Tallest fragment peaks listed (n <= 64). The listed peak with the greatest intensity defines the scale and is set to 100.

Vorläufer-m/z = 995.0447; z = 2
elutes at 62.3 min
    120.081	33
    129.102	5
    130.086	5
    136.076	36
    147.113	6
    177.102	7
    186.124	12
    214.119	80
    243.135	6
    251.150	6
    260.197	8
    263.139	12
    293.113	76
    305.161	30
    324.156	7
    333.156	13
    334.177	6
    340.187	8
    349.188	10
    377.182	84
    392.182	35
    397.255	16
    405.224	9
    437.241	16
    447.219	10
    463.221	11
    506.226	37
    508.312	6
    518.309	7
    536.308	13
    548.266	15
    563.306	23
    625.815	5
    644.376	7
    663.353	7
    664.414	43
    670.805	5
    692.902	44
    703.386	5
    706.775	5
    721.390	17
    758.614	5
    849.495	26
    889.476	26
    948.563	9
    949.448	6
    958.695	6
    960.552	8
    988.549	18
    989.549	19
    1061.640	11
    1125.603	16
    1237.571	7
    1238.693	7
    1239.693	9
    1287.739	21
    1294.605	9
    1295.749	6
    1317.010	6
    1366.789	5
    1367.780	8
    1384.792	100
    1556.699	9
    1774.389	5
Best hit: (carb)-AVYEVPPELVGQPAVHLK
Assignment confidence: confident, 99%
Runners-up: none in contention
Elemental formula: C92H145N23O26
Precursor mass error: +0.9 ppm
Matched intensity: 67%
Backbone bonds with an ion: 12 of 17
Source protein: Calpain-1 catalytic subunit (CAPN1, P07384)
Organism: Homo sapiens
Stretches of unproven order: A1-V2, P7-E8, G11-Q12, P13-V15
Assigned peaks: y13 at 1384.792, b3 at 377.182, b2 at 214.119, int. YE at 293.113, y13++ at 692.902, y6 at 664.414, b4 at 506.226, imm(Y) at 136.076, int. VYE at 392.182, y8 at 849.495, y12 at 1287.739, y3 at 397.255, int. PPEL at 437.241, int. PPELV at 536.308, a2 at 186.124, int. VY at 263.139, y10 at 1061.640, a3 at 349.188, y9 at 948.563, int. PAVH at 405.224, y2 at 260.197, int. PEL at 340.187, int. PPE at 324.156, int. PAVHL at 518.309, y12++ at 644.376, int. HL at 251.150, y1 at 147.113, int. EL at 243.135, y13-H2O at 1366.789, y1-H2O at 129.102, y1-NH3 at 130.086

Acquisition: The material is from Homo sapiens. Fragmentation was carried out by HCD.